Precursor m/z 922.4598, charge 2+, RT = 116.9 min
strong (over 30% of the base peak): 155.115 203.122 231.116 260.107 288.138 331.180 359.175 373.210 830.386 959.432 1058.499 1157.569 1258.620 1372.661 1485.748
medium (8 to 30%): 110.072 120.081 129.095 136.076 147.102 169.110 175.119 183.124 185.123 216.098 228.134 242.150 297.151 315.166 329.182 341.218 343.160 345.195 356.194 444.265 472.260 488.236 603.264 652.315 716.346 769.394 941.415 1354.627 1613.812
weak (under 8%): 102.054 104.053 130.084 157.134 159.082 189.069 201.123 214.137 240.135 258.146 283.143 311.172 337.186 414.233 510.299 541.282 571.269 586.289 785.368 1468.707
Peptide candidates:
  VMGAINTVVENLDDPEK (confidence 99%)
Chemical formula: C78H130N20O29S | Monoisotopic mass: 1842.9033 Da | Precursor error: +0.9 ppm | Precursor neutral mass: 1842.905 Da
Marked peaks:
102.054: Imm-E
104.053: Imm-M
189.069: int MG
201.123: int TV
203.122: a2
216.098: int NT
228.134: int IN
231.116: b2
242.150: int GAI
258.146: y2-H2O
260.107: int MGA
288.138: b3
311.172: int INT-H2O
315.166: int NTV
329.182: int INT
331.180: a4
343.160: int VEN
356.194: int GAIN
359.175: b4
373.210: y3
414.233: int NTVV
444.265: a5
472.260: b5
488.236: y4
603.264: y5
716.346: y6
769.394: b8-NH3
830.386: y7
941.415: y8-H2O
959.432: y8
1058.499: y9
1157.569: y10
1258.620: y11
1372.661: y12
1468.707: y13-NH3
1485.748: y13
1613.812: y15

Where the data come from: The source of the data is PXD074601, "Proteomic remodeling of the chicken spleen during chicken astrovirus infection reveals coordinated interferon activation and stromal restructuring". Sample from Gallus gallus. Conditions of this sample: strain: specific-pathogen-free White Leghorn; material: spleen; time: 4 days post-infection. Digestion of the proteins employed trypsin. The peptides were measured on Q Exactive.